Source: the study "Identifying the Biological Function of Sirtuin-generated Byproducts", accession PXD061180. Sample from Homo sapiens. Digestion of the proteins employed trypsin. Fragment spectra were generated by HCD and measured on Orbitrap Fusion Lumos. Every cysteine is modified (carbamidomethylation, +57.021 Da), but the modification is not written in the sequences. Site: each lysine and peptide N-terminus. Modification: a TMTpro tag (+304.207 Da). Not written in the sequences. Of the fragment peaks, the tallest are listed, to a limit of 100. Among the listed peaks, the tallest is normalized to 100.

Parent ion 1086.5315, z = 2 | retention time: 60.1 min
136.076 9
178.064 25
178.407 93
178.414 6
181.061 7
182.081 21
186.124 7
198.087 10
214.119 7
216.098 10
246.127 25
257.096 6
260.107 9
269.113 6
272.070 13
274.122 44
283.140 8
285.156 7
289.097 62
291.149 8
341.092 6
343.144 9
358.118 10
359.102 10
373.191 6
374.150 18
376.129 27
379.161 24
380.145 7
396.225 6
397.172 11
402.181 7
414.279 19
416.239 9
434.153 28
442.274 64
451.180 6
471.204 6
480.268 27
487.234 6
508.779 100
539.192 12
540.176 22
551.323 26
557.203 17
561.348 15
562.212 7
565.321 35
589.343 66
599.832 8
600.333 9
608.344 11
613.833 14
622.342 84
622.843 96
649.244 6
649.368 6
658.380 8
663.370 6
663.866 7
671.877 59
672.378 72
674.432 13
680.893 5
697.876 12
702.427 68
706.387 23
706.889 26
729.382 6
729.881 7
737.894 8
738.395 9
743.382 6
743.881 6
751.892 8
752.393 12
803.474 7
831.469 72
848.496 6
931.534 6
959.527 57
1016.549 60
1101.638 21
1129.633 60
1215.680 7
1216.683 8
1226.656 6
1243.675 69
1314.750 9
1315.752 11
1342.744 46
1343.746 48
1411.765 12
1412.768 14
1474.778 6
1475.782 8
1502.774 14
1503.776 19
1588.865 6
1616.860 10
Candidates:
1. HFIEQGINVCLCQSY (prob. 99%)
PTMs: only the fixed ones
Calculated mass: 2171.0464 Da
Explained intensity: 74%
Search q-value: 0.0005
Protein's organism: Homo sapiens
Neutral mass: 2171.048 Da
Termini: one end was not made by the enzyme
Residues the ladder does not order: none
Fragment matches: 622.843 (b8 2+ isotope), 622.342 (b8 2+), 672.378 (b9 2+ isotope), 831.469 (b4), 1243.675 (b8), 702.427 (b3), 589.343 (b2), 442.274 (b1), 289.097 (int(CQ)), 1016.549 (b6), 1129.633 (b7), 671.877 (b9 2+), 959.527 (b5), 1343.746 (b9 isotope), 1342.744 (b9), 274.122 (int(CL)), 565.321 (b7 2+), 434.153 (int(CLC)), 376.129 (int(CQS)), 246.127 (int(CL-CO)), 379.161 (y3-H2O), 540.176 (y4-NH3), 1101.638 (a7), 182.081 (y1), 1503.776 (b10 isotope), 414.279 (a1), 374.150 (int(NVC)), 557.203 (y4), 561.348 (a2), 613.833 (b8-NH3 2+), 1502.774 (b10), 674.432 (a3), 752.393 (b10 2+ isotope), 539.192 (y4-H2O), 1315.752 (a9 isotope), 397.172 (y3), 358.118 (int(CQS-H2O)), 198.087 (int(QS-H2O)), 216.098 (int(QS)), 260.107 (int(VC)), 1314.750 (a9), 136.076 (immonium Y), 1475.782 (a10 isotope), 751.892 (b10 2+), 1216.683 (a8 isotope), 663.866 (b9-NH3 2+ isotope), 186.124 (int(NV-CO)), 214.119 (int(NV)), 402.181 (int(LCQ)), 562.212 (int(CLCQ)), 380.145 (y3-NH3), 803.474 (a4), 1215.680 (a8), 285.156 (int(GIN)), 373.191 (int(VCL)), 1474.778 (a10), 269.113 (y2), 743.881 (b10-NH3 2+ isotope), 931.534 (a5), 663.370 (b9-NH3 2+), 743.382 (b10-NH3 2+), 1226.656 (b8-NH3), 487.234 (int(INVC))